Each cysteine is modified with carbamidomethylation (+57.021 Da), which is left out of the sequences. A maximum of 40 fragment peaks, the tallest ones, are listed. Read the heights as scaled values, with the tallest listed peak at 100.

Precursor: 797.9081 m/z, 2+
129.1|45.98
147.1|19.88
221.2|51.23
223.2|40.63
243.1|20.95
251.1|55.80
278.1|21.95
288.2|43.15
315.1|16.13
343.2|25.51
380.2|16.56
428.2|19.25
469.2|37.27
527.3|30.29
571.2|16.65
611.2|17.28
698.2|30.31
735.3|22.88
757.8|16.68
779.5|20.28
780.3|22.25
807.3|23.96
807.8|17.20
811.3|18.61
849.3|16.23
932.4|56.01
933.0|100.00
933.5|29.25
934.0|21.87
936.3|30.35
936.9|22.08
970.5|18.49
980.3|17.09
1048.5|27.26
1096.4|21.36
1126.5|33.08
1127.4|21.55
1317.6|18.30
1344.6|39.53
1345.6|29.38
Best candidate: HLFAPLKEYFACV (90%)
Modified residues: only the fixed ones
Elemental formula: C77H111N17O18S
Intensity explained: 34%
Bond coverage: 5 of 12
From protein: DNA (cytosine-5)-methyltransferase 3A (Dnmt3a, O88508)
Residues: 896-908
Protein's organism: Mus musculus
Measured neutral mass: 1593.802 Da
Order not fixed by the main ion series: H1-L2, F3-A4, P5-K7, Y9-A11, C12-V13
Ions assigned:
223.2  a2
251.1  b2
278.1  y2
380.2  b3-H2O
469.2  b4
779.5  a7
807.3  b7
936.3  b8
1126.5  y9
1127.4  y9 isotope
1317.6  b11
1344.6  y11
1345.6  y11 isotope

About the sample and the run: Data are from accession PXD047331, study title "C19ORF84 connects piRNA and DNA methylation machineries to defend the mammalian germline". The biological source of the sample is Mus musculus. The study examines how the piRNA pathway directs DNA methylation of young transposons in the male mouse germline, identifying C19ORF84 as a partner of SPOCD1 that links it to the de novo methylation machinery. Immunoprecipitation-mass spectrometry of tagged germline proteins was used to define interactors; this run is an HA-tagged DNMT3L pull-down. The proteins were cleaved with trypsin. Instrument = Orbitrap Fusion Lumos; fragmentation = HCD. Fragment masses are of low resolution, good to about 0.5 m/z.